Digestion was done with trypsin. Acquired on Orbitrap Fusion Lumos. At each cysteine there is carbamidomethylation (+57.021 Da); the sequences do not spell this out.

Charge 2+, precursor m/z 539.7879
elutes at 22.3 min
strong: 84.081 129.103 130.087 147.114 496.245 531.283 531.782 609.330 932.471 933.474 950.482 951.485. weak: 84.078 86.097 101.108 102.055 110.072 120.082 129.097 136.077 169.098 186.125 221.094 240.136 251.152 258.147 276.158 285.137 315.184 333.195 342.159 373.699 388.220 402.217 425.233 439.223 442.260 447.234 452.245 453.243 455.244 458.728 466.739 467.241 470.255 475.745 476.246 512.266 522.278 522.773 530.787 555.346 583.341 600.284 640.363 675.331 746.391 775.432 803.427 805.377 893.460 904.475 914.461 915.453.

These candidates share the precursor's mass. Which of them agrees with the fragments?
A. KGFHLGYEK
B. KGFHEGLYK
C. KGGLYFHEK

It is A, KGFHLGYEK. The matched b and y ions number 20 for A, 13 for B and 11 for C.

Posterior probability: 99%
Ions assigned: 84.081 imm. K-NH3; 86.097 imm. L/I; 101.108 a1; 102.055 imm. E; 110.072 imm. H; 120.082 imm. F; 129.103 y1-H2O; 130.087 y1-NH3; 136.077 imm. Y; 147.114 y1; 169.098 b2-NH3; 186.125 b2; 221.094 internal-GY; 251.152 internal-HL; 258.147 y2-H2O; 276.158 y2; 285.137 internal-FH; 315.184 b3-H2O; 333.195 b3; 342.159 internal-GFH; 373.699 y6++; 402.217 b7++; 439.223 y3; 442.260 a4; 447.234 y7++; 452.245 b4-H2O; 455.244 internal-GFHL; 466.739 b8++; 467.241 b8++ iso1; 470.255 b4; 475.745 y8++; 476.246 y8++ iso1; 496.245 y4; 530.787 precursor-H2O++; 531.283 precursor-NH3++; 531.782 precursor-NH3++ iso1; 555.346 a5; 583.341 b5; 609.330 y5; 640.363 b6; 746.391 y6; 775.432 a7; 803.427 b7; 893.460 y7; 904.475 a8; 914.461 b8-H2O; 915.453 b8-NH3; 932.471 b8; 950.482 y8; 951.485 y8 iso1